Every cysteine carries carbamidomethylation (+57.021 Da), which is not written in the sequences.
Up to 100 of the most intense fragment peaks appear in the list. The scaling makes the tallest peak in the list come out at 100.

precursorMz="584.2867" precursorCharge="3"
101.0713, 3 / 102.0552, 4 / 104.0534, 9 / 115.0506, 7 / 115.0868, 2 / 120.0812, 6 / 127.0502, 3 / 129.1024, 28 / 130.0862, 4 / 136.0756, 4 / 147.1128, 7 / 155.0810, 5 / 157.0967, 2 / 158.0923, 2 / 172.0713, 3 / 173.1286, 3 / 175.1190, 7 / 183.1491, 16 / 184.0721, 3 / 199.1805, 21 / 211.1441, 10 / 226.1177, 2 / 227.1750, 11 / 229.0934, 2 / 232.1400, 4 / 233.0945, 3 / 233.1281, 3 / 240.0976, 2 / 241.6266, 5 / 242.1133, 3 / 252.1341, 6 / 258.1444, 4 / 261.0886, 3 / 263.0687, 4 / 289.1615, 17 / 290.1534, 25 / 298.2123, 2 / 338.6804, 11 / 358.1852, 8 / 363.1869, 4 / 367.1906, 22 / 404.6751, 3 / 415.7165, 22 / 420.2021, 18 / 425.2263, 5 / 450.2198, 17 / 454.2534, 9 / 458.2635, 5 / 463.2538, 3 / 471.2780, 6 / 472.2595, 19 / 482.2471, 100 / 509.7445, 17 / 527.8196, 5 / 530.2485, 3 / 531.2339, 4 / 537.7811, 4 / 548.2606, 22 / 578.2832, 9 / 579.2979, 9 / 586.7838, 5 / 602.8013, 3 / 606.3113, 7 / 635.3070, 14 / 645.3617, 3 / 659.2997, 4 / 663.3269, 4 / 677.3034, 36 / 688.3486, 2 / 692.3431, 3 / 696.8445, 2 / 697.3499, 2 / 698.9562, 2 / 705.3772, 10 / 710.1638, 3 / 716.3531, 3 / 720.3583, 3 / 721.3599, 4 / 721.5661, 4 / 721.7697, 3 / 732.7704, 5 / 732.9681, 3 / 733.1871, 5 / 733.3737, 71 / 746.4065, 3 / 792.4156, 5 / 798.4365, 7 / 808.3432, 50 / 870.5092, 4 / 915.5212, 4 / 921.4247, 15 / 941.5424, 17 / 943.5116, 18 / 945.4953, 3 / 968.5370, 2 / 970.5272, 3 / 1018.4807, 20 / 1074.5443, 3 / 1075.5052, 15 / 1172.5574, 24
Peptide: RGGPGGPPGPLMEQMGGR
Confidence: 0.99
PTMs: none | Error: -1.2 ppm | From protein: RNA-binding protein EWS (EWSR1, Q01844) | Neutral mass: 1749.838 Da | Order taken from the database: R1-G5
Identified fragments: 101.0713 = imm(Q), 102.0552 = imm(E), 104.0534 = imm(M), 115.0506 = int(GG), 155.0810 = int(GP), 158.0923 = y1-NH3, 175.1190 = y1, 183.1491 = int(PL-CO), 211.1441 = int(PL), 232.1400 = y2, 233.0945 = int(ME-CO), 241.6266 = b6²⁺, 252.1341 = int(GPP), 261.0886 = int(ME), 289.1615 = y3, 290.1534 = b7²⁺, 338.6804 = b8²⁺, 358.1852 = b9-H2O²⁺, 367.1906 = b9²⁺, 404.6751 = y7²⁺, 415.7165 = b10²⁺, 420.2021 = y4, 425.2263 = b5, 454.2534 = a6, 463.2538 = b11-H2O²⁺, 472.2595 = b11²⁺, 482.2471 = b6, 509.7445 = y9²⁺, 531.2339 = y5-NH3, 537.7811 = b12²⁺, 548.2606 = y5, 578.2832 = p-H2O³⁺, 579.2979 = b7, 586.7838 = y11²⁺, 635.3070 = y12²⁺, 677.3034 = y6, 705.3772 = a9, 716.3531 = b9-NH3, 733.3737 = b9, 808.3432 = y7, 915.5212 = a11, 921.4247 = y8, 943.5116 = b11, 1018.4807 = y9, 1074.5443 = b12, 1075.5052 = y10, 1172.5574 = y11

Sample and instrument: The origin of the sample is Homo sapiens. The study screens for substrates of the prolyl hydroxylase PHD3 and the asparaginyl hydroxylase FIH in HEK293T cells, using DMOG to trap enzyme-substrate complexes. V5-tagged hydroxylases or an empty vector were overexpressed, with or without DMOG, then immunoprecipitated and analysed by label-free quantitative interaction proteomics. Sample conditions: strain: HEK293T; medium: DMEM with 10% fetal calf serum and 2 mM glutamine; method: Q Exactive, HCD, label-free. The sample was digested using trypsin. Note that fragmentation was by HCD.